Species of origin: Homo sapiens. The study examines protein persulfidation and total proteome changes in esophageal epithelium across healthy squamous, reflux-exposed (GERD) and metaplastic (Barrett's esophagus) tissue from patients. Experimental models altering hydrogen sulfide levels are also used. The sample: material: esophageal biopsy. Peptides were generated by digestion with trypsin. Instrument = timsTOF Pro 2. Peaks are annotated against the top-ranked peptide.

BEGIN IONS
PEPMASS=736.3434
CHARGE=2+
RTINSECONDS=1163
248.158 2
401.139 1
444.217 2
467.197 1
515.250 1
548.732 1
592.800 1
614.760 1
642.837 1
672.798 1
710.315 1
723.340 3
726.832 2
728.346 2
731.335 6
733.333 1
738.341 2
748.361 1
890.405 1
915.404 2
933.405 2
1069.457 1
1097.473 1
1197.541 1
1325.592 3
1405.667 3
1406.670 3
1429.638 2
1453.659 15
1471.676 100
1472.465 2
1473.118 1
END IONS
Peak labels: p at 1471.676; b7 at 731.335; b11 at 1325.592; y5-H2O at 723.340; b8 at 933.405; y2 at 248.158; b8-H2O at 915.404; b4 at 444.217; b8(2+) at 467.197; b5 at 515.250; b9(2+) at 548.732
Proposed peptide: SRAEAESW(+15.99)YQTK, 0.40